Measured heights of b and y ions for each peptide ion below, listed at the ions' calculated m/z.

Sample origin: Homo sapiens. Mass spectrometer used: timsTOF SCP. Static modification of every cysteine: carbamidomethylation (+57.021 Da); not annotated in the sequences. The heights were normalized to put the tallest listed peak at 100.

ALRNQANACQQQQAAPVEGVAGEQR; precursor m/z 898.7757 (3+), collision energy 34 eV
384.709	51	b7++
432.220	33	y3
521.270	96	y10++
654.368	53	b6
656.336	73	y13++
659.347	13	y6
692.331	48	b12++
716.369	74	y7
768.411	53	b7
791.879	100	b14++
827.397	24	b15++
839.448	40	b8
845.411	67	y8
944.480	83	y9
1041.532	50	y10
1112.569	26	y11

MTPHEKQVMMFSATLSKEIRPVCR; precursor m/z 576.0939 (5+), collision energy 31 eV
233.095	39	b2
344.190	45	y5++
400.732	54	y6++
426.705	62	b7++
434.218	42	y3
465.253	69	y7++
467.207	34	b4
476.239	46	b8++
529.300	57	y8++
531.271	100	y4
541.760	39	b9++
572.816	63	y9++
596.250	19	b5
607.280	34	b10++
629.358	79	y10++
679.882	72	y11++
715.401	7	y12++
724.330	39	b12++
724.345	6	b6
758.917	65	y13++
800.456	38	y6
832.451	39	y14++
852.403	17	b7
897.971	57	y15++
929.499	7	y7
951.472	12	b8
963.492	19	y16++
1013.026	30	y17++

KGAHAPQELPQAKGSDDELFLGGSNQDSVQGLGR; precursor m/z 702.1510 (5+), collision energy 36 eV
232.140	44	y2
345.688	52	b7++
394.220	44	b4
402.246	80	y4
410.209	90	b8++
465.257	59	b5
466.751	64	b9++
515.277	21	b10++
530.305	100	y5
537.270	56	y10++
562.310	34	b6
579.307	47	b11++
609.297	36	y12++
614.825	31	b12++
629.373	50	y6
678.873	51	b13++
690.368	42	b7
694.350	29	y14++
716.405	28	y7
808.413	86	b16++
819.411	61	b8
831.432	56	y8
865.926	65	b17++
930.448	39	b18++
932.495	56	b9
959.490	28	y9
986.990	31	b19++
1060.524	31	b20++
1160.565	27	y11
1274.608	17	y13

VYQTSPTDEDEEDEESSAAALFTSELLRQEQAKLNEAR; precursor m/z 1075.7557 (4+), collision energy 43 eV
246.156	68	y2
391.198	100	b3
489.242	49	y4
492.245	27	b4
579.277	69	b5
676.330	69	b6
849.468	89	y14++
892.405	80	b8
1021.447	32	b9
1109.103	46	y19++

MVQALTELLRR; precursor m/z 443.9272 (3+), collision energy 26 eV
343.719	53	y5++
394.243	50	y6++
444.304	72	y3
450.785	46	y7++
486.303	100	y8++
550.333	95	y9++
599.867	60	y10++
686.431	46	y5
787.478	41	y6
900.562	9	y7
1099.658	62	y9

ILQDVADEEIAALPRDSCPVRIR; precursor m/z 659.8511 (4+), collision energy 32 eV
227.175	100	b2
288.203	69	y2
470.261	40	b4
569.329	96	b5
628.338	61	y10++
684.880	93	y11++
720.399	49	y12++
755.917	44	y13++
812.459	51	y14++
1034.534	28	y18++

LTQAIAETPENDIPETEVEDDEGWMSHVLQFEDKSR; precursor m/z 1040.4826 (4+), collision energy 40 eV
343.198	57	b3
390.246	68	y3
414.235	65	b4
527.319	73	b5
598.356	60	b6
629.831	30	y10++
727.398	100	b7
781.384	31	y6
828.446	23	b8
924.939	64	y15++
982.452	56	y16++
1054.542	63	b10
1104.487	51	y18++
1121.595	30	y9
1218.542	70	y20++
1283.611	46	b12
1396.695	46	b13

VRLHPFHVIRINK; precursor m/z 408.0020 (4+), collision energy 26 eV
253.664	69	b4++
256.177	52	b2
261.156	52	y2
369.261	63	b3
375.724	40	b6++
440.280	60	y7++
444.254	36	b7++
506.320	100	b4
530.341	15	y4
550.330	35	b9++
643.425	27	y5
742.493	27	y6
750.441	18	b6
879.552	27	y7

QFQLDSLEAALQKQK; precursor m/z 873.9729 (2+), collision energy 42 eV
276.134	100	b2
403.266	68	y3
404.193	78	b3
517.277	43	b4
531.325	24	y4
632.304	80	b5
644.409	15	y5
715.446	34	y6
786.483	40	y7
832.420	67	b7
915.526	43	y8
1115.642	39	y10